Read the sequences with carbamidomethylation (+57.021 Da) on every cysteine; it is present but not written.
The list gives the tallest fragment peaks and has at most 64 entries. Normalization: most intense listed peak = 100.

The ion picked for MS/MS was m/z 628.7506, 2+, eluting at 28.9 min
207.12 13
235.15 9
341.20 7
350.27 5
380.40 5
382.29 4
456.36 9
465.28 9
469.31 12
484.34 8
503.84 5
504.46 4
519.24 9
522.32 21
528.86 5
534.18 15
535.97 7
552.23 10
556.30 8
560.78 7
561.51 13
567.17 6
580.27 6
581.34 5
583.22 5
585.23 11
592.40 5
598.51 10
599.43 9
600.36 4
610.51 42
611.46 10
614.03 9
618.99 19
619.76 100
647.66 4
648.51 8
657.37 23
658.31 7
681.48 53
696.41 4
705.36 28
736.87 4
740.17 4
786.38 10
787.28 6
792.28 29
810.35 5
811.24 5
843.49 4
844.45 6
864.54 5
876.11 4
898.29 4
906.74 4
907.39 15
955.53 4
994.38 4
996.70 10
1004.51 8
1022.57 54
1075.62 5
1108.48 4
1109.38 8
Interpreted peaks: 341.20 y2+ +CR[+6.0201], 705.36 y6+, 792.28 y7+ +S, 907.39 y8+ +D, 1022.57 y9+ +D, 585.23 y10++ +F, 235.15 b2+ +SF, 350.27 b3+ +D, 465.28 b4+ +D, 552.23 b5+ +S, 696.41 b7+ +GS, 1004.51 y9-H2O+, 534.18 b5-H2O+, 898.29 b9-H2O+, 207.12 a2+, 619.76 prec-H2O++
Assignment: SFDDSGSGYCR[+6.0201] - very strong, 99%
Share of listed intensity explained: 42%
Bonds covered: 7 of 10
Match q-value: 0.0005
Measured neutral mass: 1255.487 Da
Order not fixed by the main ion series: G6-S7, G8-Y9, C10-R11

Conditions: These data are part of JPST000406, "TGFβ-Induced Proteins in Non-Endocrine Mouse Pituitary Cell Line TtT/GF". Material from Mus musculus was analysed. Sample conditions: strain: TtT/GF; material: cultured cells; silac mix: vehicle (light) and SB431542 TGFβ receptor I inhibitor (heavy); fraction: fraction 2. enzyme=trypsin. Instrument | LTQ Orbitrap. Low-resolution MS/MS; allow 0.5 m/z on fragment masses.